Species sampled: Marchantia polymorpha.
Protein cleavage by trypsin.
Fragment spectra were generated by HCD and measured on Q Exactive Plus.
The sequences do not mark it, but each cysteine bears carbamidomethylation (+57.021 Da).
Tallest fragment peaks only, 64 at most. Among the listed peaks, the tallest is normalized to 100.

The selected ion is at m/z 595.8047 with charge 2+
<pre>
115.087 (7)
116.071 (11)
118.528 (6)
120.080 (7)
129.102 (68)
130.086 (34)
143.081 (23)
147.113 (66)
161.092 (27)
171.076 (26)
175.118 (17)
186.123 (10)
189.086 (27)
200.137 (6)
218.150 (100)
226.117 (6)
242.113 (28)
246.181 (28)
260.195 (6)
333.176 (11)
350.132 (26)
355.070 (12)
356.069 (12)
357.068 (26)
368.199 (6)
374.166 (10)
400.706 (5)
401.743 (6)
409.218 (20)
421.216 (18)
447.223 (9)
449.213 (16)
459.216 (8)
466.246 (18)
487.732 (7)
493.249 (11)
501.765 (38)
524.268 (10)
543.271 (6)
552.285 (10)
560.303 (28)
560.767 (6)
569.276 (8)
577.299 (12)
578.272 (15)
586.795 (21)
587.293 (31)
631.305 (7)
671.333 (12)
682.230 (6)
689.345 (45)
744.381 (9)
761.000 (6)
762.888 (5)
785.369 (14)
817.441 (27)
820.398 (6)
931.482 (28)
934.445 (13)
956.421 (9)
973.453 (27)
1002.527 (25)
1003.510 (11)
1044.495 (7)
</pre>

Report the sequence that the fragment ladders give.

At charge 2+, a precursor m/z of 595.8047 gives a neutral mass of 1189.595 Da.

y ladder, starting at 19.018 for water plus a proton, read from the C-terminus:
y1 147.113: +128.095 = K
y2 218.150: +71.037 = A
y3 333.176: +115.026 = D
y4 447.223: +114.047 = N
y5 560.303: +113.080 = L/I
y6 689.345: +129.042 = E
y7 817.441: +128.096 = K
y8 931.482: +114.041 = N
y9 1002.527: +71.045 = A
MH+ minus the last y ion: 188.08 = possibly G + M, or S + T (order not shown)

b ladder from the N-terminus, baseline proton = 1.007:
b2 189.086: +188.079 = possibly G + M, or S + T (order not shown)
b4 374.166: +185.080 = possibly A + N, or G + Q (order not shown)
b6 631.305: +257.139 = possibly E + K, or R + T (order not shown)
b7 744.381: +113.076 = L/I
b9 973.453: +229.072 = possibly D + N (order not shown)
b10 1044.495: +71.042 = A
From the last b ion to the whole peptide (MH+ - H2O): 128.10 = K

Partial sequence: [188.079 Da]ANKELNDAK. L stands for leucine or isoleucine, which have the same mass.

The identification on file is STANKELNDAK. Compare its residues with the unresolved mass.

ST accounts for the 188.079 gap (calc. 188.080).
Whole peptide: calculated 1189.594 Da, measured 1189.595.

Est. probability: 0.99
Matched peaks:
| m/z | ion |
|---|---|
| 218.150 | y(2) |
| 129.102 | y(1)-H2O |
| 147.113 | y(1) |
| 689.345 | y(6) |
| 501.765 | y(9)²⁺ |
| 130.086 | y(1)-NH3 |
| 587.293 | p-NH3²⁺ |
| 560.303 | y(5) |
| 931.482 | y(8) |
| 242.113 | b(3)-H2O |
| 161.092 | a(2) |
| 817.441 | y(7) |
| 973.453 | b(9) |
| 189.086 | b(2) |
| 171.076 | b(2)-H2O |
| 1002.527 | y(9) |
| 586.795 | p-H2O²⁺ |
| 409.218 | y(7)²⁺ |
| 466.246 | y(8)²⁺ |
| 671.333 | y(6)-H2O |
| 493.249 | y(9)-NH3²⁺ |
| 333.176 | y(3) |
| 552.285 | y(10)²⁺ |
| 374.166 | b(4) |
| 447.223 | y(4) |
| 956.421 | b(9)-NH3 |
| 744.381 | b(7) |
| 631.305 | b(6) |
| 1044.495 | b(10) |
| 200.137 | y(2)-H2O |
| 543.271 | y(5)-NH3 |
| 400.706 | y(7)-NH3²⁺ |